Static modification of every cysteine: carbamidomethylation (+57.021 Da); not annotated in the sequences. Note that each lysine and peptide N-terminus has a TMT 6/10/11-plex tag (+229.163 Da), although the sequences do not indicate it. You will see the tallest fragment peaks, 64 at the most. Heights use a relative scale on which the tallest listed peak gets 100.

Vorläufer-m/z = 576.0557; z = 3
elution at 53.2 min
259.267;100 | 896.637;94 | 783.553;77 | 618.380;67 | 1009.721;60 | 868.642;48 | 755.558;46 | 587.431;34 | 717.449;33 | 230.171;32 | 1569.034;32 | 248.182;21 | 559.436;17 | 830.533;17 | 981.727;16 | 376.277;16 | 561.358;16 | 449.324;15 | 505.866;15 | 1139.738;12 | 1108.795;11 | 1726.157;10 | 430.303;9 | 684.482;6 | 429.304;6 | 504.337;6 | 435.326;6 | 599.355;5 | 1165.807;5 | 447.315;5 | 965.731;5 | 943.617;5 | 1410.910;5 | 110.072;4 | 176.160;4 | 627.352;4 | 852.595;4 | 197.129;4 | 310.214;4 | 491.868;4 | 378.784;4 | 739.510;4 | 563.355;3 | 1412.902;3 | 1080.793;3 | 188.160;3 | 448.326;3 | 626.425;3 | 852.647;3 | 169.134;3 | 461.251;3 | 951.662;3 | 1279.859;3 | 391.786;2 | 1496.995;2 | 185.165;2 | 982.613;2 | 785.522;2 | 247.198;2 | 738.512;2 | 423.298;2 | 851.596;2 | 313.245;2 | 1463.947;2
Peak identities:
169.134	int PV-CO
197.129	int PV
230.171	intact tag
310.214	int PVI
376.277	y1
423.298	int PVIL
429.304	y2-H2O
447.315	y2
504.337	y3
559.436	a1
561.358	y4
587.431	b1
618.380	y5
684.482	b2
717.449	y6
755.558	a3
783.553	b3
830.533	y7
868.642	a4
896.637	b4
943.617	y8
981.727	a5
1009.721	b5
1080.793	a6
1108.795	b6
1139.738	y10
1165.807	b7
1279.859	b9
1726.157	precursor
Best match: KPVILVGGGAK, probability 99%
Modifications: only the fixed ones
Calculated mass: 1725.1485 Da
Share of listed intensity explained: 70%
Cleavages seen: 10 of 10
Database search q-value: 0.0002
Taxon: Bacillus subtilis
Residues whose order the peaks leave open: none

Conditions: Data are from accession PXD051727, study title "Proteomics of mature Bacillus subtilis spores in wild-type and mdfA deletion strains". The sample was obtained from Bacillus subtilis PY79. The sample: strain: PY79; material: mature spores; extract: high pH reversed-phase peptide fraction; fraction: 8. Cleaved with trypsin. Spectra were acquired on Orbitrap Fusion.